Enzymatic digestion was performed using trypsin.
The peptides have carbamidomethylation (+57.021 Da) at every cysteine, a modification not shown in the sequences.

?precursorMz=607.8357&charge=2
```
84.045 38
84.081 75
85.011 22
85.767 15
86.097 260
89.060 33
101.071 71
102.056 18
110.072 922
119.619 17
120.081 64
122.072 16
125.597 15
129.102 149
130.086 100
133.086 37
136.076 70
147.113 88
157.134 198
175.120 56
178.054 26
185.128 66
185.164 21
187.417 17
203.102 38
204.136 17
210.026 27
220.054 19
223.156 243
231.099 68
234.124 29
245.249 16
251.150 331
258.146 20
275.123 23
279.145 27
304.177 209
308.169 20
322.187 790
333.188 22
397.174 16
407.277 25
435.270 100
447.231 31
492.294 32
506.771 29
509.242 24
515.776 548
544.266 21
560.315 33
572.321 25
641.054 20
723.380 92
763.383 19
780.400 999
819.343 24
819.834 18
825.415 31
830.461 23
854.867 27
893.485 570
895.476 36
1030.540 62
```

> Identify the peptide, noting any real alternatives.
{"AIHLGYINASR": 0.99}

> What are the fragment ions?
780.400 [y7] | 110.072 [H immonium] | 322.187 [b3] | 893.485 [y8] | 515.776 [y9++] | 251.150 [internal IH] | 86.097 [L/I immonium] | 223.156 [internal IH-CO] | 304.177 [b3-H2O] | 157.134 [a2] | 435.270 [b4] | 723.380 [y6] | 136.076 [Y immonium] | 185.128 [b2] | 1030.540 [y9] | 175.120 [y1] | 560.315 [y5] | 492.294 [b5] | 447.231 [y4] | 506.771 [y9-H2O++] | 572.321 [y10++] | 407.277 [a4] | 333.188 [y3] | 308.169 [internal HLG]

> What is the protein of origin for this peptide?
Protein translocase subunit SecD (secD, O26074, Helicobacter pylori), residues 442 to 452.